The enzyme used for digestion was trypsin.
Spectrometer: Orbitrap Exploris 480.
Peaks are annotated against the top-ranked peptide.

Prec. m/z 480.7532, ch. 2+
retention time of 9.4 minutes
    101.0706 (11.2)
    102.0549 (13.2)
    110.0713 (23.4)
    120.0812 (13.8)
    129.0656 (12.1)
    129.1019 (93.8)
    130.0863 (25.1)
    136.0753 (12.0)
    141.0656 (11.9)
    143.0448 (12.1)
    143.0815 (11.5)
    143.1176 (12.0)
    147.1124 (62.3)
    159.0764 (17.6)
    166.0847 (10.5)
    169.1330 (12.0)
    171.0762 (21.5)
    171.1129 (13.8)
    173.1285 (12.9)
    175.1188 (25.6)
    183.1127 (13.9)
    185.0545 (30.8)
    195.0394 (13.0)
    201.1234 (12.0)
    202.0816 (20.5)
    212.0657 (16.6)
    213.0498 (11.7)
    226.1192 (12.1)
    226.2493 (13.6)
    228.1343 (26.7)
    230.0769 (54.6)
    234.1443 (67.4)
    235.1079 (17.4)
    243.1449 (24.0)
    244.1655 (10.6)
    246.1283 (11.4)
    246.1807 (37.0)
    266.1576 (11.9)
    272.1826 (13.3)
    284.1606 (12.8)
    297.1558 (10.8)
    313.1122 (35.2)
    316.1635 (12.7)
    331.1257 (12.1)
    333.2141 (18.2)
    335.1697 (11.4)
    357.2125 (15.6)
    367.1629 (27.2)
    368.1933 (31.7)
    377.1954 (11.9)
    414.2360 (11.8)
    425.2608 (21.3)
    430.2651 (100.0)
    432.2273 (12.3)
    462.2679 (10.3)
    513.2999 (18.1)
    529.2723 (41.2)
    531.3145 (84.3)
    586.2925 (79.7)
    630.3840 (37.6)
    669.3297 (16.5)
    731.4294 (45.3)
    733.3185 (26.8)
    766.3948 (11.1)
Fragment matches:
147.11 y1
234.14 y2
333.21 y3
430.27 y4
531.31 y5
266.16 y5++
630.38 y6
731.43 y7
230.08 b2
331.13 b3
129.10 y1-H2O
130.09 y1-NH3
513.30 y5-H2O
357.21 y7-H2O++
414.24 y8-H2O++
212.07 b2-H2O
213.05 b2-NH3
313.11 b3-H2O
202.08 a2
173.13 internal TV-CO
183.11 internal TV-H2O
201.12 internal TV
284.16 internal PVS
Assignment: DNTVTPVSK (near certain, 99%)
Mods: none | Monoisotopic mass: 959.4924 Da | Mass error: -0.5 ppm | Bonds covered: 7 of 8 | Residues whose order the peaks leave open: D1-N2